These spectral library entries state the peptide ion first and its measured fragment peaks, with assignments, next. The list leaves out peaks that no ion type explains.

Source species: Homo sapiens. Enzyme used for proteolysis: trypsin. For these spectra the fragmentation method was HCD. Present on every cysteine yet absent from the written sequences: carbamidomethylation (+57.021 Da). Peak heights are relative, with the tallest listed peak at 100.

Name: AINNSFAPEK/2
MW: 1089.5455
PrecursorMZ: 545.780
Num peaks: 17
120.081 27 imm(F)
129.102 78 y1-H2O
130.086 19 y1-NH3
147.113 24 y1
157.133 100 a2
185.128 22 b2
199.107 7 int PE-CO
227.102 18 int PE
229.094 5 int NN
258.144 7 y2-H2O
373.207 82 y3
444.243 21 y4
591.311 18 y5
678.348 12 y6
792.388 6 y7
889.401 11 y8-NH3
906.431 37 y8
Confidence: 99%

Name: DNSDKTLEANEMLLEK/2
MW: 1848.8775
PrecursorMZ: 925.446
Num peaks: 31
104.053 17 imm(M)
129.103 100 y1-H2O
130.087 25 y1-NH3
147.113 53 y1
230.078 40 b2
244.093 39 int NE
244.130 17 int DK
258.145 47 y2-H2O
276.156 44 y2
389.240 52 y3
432.137 23 b4
502.325 32 y4
560.230 13 b5
609.269 47 b11++
633.365 19 y5
643.268 15 b6-H2O
661.279 34 b6
709.883 23 y12++
774.366 15 b7
810.912 15 y14++
867.932 24 y15++
876.451 16 y7
903.409 18 b8
916.445 29 parent-H2O++
916.945 41 parent-H2O++ isotope
947.489 42 y8
1076.532 50 y9
1189.620 49 y10
1217.533 22 b11
1290.664 60 y11
1348.571 15 b12
Confidence: 99%

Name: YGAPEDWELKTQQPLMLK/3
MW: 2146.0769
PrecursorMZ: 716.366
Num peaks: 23
101.071 10 imm(Q)
129.102 30 y1-H2O
130.086 8 y1-NH3
136.075 81 imm(Y)
147.112 16 y1
159.091 6 imm(W)
193.097 13 a2
199.107 10 int PE-CO
221.092 100 b2
227.102 12 int PE
260.196 13 y2
292.129 16 b3
391.236 9 y3
601.373 22 y5
619.325 25 y15+++
657.249 10 int PEDWE
757.923 8 y12++
770.333 7 int PEDWEL
815.436 12 y13++
879.958 8 y14++
928.484 34 y15++
964.001 5 y16++
992.472 11 b17-NH3++
Confidence: 99%

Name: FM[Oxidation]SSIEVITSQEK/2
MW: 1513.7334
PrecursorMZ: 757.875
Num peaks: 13
120.081 42 imm(F)
129.102 100 y1-H2O
130.086 30 y1-NH3
147.113 74 y1
231.113 27 b2-CH4SO
258.145 42 y2-H2O
276.156 19 y2
295.112 41 b2
386.205 18 y3-H2O
491.249 24 y4
592.295 39 y5
705.379 18 y6
804.446 19 y7
Confidence: 99%

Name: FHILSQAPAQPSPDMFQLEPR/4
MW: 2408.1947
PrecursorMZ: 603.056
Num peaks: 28
101.072 16 imm(Q)
104.053 9 imm(M)
120.081 100 imm(F)
157.097 20 int PS-CO
169.097 14 int AP
175.119 14 y1
185.092 21 int PS
213.087 22 int PD
255.146 11 y2-NH3
272.172 70 y2
285.135 25 b2
297.156 33 int QAP
397.172 16 int PSPD
398.219 25 b3
401.215 16 y3
511.304 9 b4
514.299 47 y4
566.777 12 y9++
625.332 13 y5-NH3
642.358 40 y5
708.385 11 b6-H2O
726.394 16 b6
789.428 20 y6
797.431 46 b7
920.468 11 y7
1093.581 13 b10
1132.548 17 y9
1316.632 11 y11
Confidence: 99%